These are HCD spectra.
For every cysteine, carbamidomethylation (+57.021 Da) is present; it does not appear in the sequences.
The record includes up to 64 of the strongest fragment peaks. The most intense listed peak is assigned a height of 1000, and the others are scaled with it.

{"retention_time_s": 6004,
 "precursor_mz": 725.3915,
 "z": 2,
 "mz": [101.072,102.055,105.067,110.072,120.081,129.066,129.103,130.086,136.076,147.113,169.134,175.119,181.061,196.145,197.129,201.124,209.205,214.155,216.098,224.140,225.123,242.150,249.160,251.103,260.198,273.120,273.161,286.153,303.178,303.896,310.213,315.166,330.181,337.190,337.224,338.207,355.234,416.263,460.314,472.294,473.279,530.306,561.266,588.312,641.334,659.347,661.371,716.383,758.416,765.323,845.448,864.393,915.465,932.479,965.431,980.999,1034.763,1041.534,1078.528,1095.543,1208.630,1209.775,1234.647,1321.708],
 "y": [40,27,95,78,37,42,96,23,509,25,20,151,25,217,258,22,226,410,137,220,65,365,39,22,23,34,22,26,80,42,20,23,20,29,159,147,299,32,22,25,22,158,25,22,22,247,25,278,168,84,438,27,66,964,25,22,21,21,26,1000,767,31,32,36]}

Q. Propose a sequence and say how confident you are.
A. QLLYSSVENIQR, probability 99%

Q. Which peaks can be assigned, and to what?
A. a1 (101.072), Imm-E (102.055), Imm-Y (136.076), y1 (175.119), a2 (214.155), b2-H2O (224.140), b2-NH3 (225.123), b2 (242.150), YS internal (251.103), y2-NH3 (286.153), y2 (303.178), b3-H2O (337.224), b3-NH3 (338.207), b3 (355.234), y3 (416.263), y4 (530.306), y5-H2O (641.334), y5 (659.347), precursor-H2O^2+ (716.383), y6 (758.416), y7 (845.448), y8 (932.479), y9 (1095.543), y10 (1208.630), y11 (1321.708)

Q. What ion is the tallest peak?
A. m/z: 1095.543 | Ion: y9 | Description: the last 9 residues (YSSVENIQR), charge 1+

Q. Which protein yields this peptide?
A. Junction plakoglobin (JUP, P14923), residues 591 to 602.

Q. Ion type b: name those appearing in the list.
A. b2 and b3.